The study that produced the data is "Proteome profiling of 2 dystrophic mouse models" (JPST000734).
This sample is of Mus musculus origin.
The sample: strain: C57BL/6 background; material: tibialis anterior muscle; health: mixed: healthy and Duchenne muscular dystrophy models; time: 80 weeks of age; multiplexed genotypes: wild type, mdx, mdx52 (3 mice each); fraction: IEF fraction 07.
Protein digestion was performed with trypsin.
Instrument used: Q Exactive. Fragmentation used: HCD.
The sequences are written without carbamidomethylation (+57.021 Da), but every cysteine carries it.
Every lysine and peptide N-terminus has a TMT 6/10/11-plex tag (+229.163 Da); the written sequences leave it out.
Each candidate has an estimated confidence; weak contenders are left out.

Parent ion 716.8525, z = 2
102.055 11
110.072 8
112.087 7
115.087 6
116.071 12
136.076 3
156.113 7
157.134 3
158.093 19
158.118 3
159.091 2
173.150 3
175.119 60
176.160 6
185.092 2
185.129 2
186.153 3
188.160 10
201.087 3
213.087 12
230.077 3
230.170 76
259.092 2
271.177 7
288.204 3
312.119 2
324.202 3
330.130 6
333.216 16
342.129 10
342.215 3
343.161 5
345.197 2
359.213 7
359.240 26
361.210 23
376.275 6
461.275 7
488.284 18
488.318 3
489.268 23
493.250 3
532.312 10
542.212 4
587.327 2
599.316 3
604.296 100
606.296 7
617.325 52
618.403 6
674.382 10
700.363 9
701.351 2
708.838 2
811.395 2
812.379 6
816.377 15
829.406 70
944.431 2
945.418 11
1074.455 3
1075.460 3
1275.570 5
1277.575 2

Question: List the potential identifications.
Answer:
  MQDPDEEALR (confidence 99%)

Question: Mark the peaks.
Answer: y1 (175.119) | y2 (288.204) | y3 (359.240) | y4 (488.284) | y5 (617.325) | y7 (829.406) | y8 (944.431) | b1 (361.210) | b2 (489.268) | b3 (604.296) | b4 (701.351) | b5 (816.377) | b6 (945.418) | b7 (1074.455) | y1-NH3 (158.093) | y2-NH3 (271.177) | y3-NH3 (342.215) | y5-H2O (599.316) | y7-H2O (811.395) | y7-NH3 (812.379) | a1 (333.216) | a2 (461.275) | internal AL-CO (157.134) | internal DP-CO (185.092) | internal AL (185.129) | internal EA (201.087) | internal DP (213.087) | internal EE (259.092) | internal EEA-H2O (312.119) | internal EEA (330.130) | internal PDE (342.129) | internal PDEEA (542.212) | immonium E (102.055) | immonium R-NH3 (112.087) | intact tag (230.170) | b7 iso1 (1075.460)

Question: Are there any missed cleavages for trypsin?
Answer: No missed cleavages.